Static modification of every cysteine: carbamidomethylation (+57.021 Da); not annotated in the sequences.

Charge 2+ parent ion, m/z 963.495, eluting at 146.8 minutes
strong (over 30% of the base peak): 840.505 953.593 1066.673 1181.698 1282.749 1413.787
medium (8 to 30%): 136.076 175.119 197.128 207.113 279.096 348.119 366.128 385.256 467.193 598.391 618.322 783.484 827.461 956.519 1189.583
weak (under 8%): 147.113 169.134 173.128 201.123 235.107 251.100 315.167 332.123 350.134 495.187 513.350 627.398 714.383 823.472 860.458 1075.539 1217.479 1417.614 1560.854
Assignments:
- 175.119: y1 +R
- 385.256: y3 +PL
- 513.350: y4 +K
- 627.398: y5 +N
- 783.484: y7 +GV
- 840.505: y8 +G
- 953.593: y9 +I
- 1066.673: y10 +L
- 1181.698: y11 +D
- 1282.749: y12 +T
- 1413.787: y13 +M
- 1560.854: y14 +F
- 279.096: b2 +YD
- 366.128: b3 +S
- 823.472: y8-17
- 348.119: b3-18
- 495.187: b4-18
- 251.100: a2
- 207.113: int(SF-28)
- 235.107: int(SF)
- 332.123: int(DSF-18)
- 350.134: int(DSF)
- 467.193: int(SFMT)
- 136.076: immonium Y
Hits: {"YDSFMTDLIGGVNKPLR": 0.99}
Monoisotopic mass: 1924.9717 Da; Explained intensity: 80%; Bonds covered: 13 of 16; Order taken from the database: Y1-D2, G11-V12, P15-L16

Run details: Source organism: Schistosoma mansoni. Sample details: material: male posterior third (back end); time: adult, 45 days after mouse infection; sex: male. The digestion used trypsin.